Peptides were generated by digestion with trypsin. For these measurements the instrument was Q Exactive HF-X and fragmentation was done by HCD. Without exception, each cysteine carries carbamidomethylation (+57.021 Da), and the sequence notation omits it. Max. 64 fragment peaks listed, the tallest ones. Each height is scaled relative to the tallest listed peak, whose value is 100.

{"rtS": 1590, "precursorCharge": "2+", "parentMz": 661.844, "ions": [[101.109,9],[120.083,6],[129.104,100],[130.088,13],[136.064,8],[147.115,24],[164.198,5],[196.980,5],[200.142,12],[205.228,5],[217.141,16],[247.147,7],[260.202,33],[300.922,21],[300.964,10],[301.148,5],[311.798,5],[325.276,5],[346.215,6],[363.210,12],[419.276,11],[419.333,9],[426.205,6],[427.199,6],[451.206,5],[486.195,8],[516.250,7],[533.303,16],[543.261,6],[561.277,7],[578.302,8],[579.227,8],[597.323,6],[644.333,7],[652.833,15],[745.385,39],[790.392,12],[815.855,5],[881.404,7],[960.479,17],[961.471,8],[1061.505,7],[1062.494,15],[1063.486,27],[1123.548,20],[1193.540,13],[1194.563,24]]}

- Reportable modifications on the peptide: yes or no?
  Negative.

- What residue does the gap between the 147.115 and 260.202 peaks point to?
  Difference 113.087, in line with leucine or isoleucine (L/I) (residue mass 113.084).

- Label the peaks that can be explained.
  a(1)	101.109
y(1)-H2O	129.104
y(1)-NH3	130.088
y(1)	147.115
b(2)	200.142
y(2)	260.202
b(3)	363.210
int(PDGSE)	486.195
y(5)	533.303
b(5)-NH3	561.277
b(5)	578.302
parent-H2O^2	652.833
y(7)	745.385
b(7)	790.392
y(9)	960.479
b(10)	1063.486
y(10)	1123.548

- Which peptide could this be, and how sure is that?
  * KAYSQPDGSEIK [99%]